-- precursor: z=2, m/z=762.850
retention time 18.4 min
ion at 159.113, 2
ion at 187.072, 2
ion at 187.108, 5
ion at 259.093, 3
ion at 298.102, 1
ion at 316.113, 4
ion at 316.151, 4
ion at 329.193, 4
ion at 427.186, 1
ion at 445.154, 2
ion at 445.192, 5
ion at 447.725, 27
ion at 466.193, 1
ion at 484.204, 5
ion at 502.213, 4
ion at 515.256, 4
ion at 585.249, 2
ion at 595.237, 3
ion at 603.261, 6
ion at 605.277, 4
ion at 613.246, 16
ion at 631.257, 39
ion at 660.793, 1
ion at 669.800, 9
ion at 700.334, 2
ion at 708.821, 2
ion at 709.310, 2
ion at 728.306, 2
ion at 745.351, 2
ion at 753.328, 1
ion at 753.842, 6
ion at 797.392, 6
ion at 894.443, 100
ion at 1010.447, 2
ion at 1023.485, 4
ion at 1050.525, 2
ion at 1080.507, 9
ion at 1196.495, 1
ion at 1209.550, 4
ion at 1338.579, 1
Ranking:
- SVEEGEPPGQGEGPR (99%)
Monoisotopic mass: 1523.6852 Da
Matched intensity: 94%
Stretches of unproven order: S1-V2, G9-Q10, G11-E12, G13-R15
Peak labels:
| m/z | ion |
|---|---|
| 894.443 | y9 |
| 631.257 | b6 |
| 447.725 | y9^2 |
| 613.246 | b6-18 |
| 669.800 | y13^2 |
| 1080.507 | y11 |
| 753.842 | precursor-18^2 |
| 797.392 | y8 |
| 603.261 | a6 |
| 445.192 | b4 |
| 484.204 | b5-18 |
| 187.108 | b2 |
| 502.213 | b5 |
| 515.256 | y5 |
| 605.277 | y12^2 |
| 316.151 | b3 |
| 316.113 | internal-EEG |
| 1209.550 | y12 |
| 1023.485 | y10 |
| 329.193 | y3 |
| 259.093 | internal-EE |
| 728.306 | b7 |
| 159.113 | a2 |
| 445.154 | internal-EEGE |
| 1010.447 | b10 |
| 700.334 | y7 |
| 187.072 | internal-EG |
| 298.102 | internal-EEG-18 |
| 427.186 | b4-18 |
| 660.793 | y13-18^2 |

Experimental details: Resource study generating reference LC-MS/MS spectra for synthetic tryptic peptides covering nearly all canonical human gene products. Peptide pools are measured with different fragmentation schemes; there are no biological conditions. The sample: run type: standard. Fragmentation = HCD. These are synthetic peptides, not a digest.